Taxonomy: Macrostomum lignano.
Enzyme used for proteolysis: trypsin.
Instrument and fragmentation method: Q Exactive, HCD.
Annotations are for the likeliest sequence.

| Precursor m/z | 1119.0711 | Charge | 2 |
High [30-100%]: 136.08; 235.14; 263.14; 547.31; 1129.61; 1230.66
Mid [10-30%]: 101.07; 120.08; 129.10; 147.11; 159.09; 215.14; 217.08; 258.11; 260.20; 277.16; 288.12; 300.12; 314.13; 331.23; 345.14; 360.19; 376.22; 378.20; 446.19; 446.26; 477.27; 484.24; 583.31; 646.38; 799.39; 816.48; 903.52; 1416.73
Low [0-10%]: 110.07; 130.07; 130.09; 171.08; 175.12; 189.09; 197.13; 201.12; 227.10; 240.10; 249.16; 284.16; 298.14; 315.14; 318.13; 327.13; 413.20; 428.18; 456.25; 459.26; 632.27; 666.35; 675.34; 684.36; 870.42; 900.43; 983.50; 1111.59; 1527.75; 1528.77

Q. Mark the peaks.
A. {"y1": 147.11, "y2": 260.20, "y3": 331.23, "y4": 446.26, "y5": 547.31, "y6": 646.38, "y8": 816.48, "y9": 903.52, "y11": 1129.61, "y12": 1230.66, "y13": 1416.73, "b2": 263.14, "b3": 376.22, "b4": 477.27, "y1-H2O": 129.10, "y1-NH3": 130.09, "y11-H2O": 1111.59, "b4-H2O": 459.26, "b6-H2O": 675.34, "a2": 235.14, "int. TS-H2O": 171.08, "int. TS": 189.09, "int. LT-H2O": 197.13, "int. VT": 201.12, "int. LT": 215.14, "int. SE": 217.08, "int. PE": 227.10, "int. EQ-H2O": 240.10, "int. YL-CO": 249.16, "int. EQ": 258.11, "int. YL": 277.16, "int. TDA": 288.12, "int. TSE-H2O": 300.12, "int. PES": 314.13, "int. QW": 315.14, "int. TSE": 318.13, "int. SEQ-H2O": 327.13, "int. SEQ": 345.14, "int. YLT-H2O": 360.19, "int. YLT": 378.20, "int. TSEQ": 446.19, "int. PESGL": 484.24, "int. PESGLV": 583.31, "Imm-Q": 101.07, "Imm-Y": 136.08, "Imm-W": 159.09}

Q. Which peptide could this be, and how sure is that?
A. VYLTSEQWTPESGLVTDALK
Est. probability: 99%